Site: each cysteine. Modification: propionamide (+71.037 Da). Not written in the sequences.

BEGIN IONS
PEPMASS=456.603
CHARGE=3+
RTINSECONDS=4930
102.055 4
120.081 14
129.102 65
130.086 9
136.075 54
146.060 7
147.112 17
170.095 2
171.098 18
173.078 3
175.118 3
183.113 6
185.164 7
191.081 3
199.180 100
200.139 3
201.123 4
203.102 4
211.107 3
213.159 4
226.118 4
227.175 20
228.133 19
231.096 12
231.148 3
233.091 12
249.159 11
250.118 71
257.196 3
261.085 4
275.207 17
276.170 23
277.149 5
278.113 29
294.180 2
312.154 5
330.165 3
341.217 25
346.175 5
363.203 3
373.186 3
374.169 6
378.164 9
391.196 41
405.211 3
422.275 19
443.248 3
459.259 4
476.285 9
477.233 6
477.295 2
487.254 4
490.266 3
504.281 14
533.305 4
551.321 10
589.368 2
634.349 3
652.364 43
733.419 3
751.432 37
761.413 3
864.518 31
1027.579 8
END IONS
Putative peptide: LINYLVTEFKK (99%)
Modified residues: none
Chemical formula: C66H106N14O17
Calculated mass: 1366.7860 Da
Observed mass: 1366.787 Da
Order not fixed by the main ion series: none
Fragment assignments: 199.18 -> a2; 250.12 -> internal NY-CO; 129.10 -> y1-H2O; 136.08 -> imm(Y); 652.36 -> y5; 391.20 -> internal INY; 751.43 -> y6; 864.52 -> y7; 278.11 -> internal NY; 341.22 -> b3; 276.17 -> internal FK; 227.18 -> b2; 228.13 -> internal IN; 422.28 -> y3; 147.11 -> y1; 275.21 -> y2; 120.08 -> imm(F); 504.28 -> b4; 231.10 -> internal TE; 551.32 -> y4; 378.16 -> internal TEF; 130.09 -> y1-NH3; 476.29 -> a4; 1027.58 -> y8; 185.16 -> internal LV-CO; 183.11 -> internal VT-H2O; 477.23 -> internal VTEF; 312.15 -> internal VTE-H2O; 201.12 -> internal VT; 203.10 -> internal TE-CO; 102.06 -> imm(E); 533.31 -> y4-H2O; 213.16 -> internal LV; 487.25 -> b4-NH3; 443.25 -> internal LVTE; 733.42 -> y6-H2O; 257.20 -> y2-H2O; 405.21 -> internal EFK; 634.35 -> y5-H2O; 330.17 -> internal VTE; 200.14 -> internal IN-CO; 490.27 -> internal NYLV

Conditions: The enzyme used for digestion was trypsin. Data acquired on Q Exactive.